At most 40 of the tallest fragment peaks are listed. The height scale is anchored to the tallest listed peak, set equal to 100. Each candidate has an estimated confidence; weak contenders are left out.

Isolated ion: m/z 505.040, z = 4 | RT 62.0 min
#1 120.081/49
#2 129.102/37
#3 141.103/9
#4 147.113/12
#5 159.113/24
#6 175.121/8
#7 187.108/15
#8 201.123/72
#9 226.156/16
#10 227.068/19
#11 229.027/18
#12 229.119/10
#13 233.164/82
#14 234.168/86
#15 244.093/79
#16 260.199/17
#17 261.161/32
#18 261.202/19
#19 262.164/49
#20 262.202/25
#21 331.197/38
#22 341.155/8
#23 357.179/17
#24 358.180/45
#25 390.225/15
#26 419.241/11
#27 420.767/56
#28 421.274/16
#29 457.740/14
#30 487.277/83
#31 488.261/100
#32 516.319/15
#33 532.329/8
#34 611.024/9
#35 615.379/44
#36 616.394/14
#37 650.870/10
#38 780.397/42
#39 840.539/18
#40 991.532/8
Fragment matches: 159.113: a2, 175.121: y1, 187.108: b2, 420.767: y7++, 516.319: y4, 611.024: y17+++, 615.379: y5, 840.539: y7
Candidate: VSPAIHITAATDPKVEIVR
ID confidence: probable, 90%
Calculated mass: 2016.1368 Da
Matched intensity: 15%
Neutral mass: 2016.131 Da
Residues whose order the peaks leave open: V1-S2, P3-D12, P13-K14, E16-V18

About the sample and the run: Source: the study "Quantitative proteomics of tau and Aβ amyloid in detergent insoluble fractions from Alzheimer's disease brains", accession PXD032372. This one is from Homo sapiens. The sample: material: frontal cortex; clinical group: Alzheimer's disease. Digestion protease: trypsin. Measured on Orbitrap Eclipse (HCD).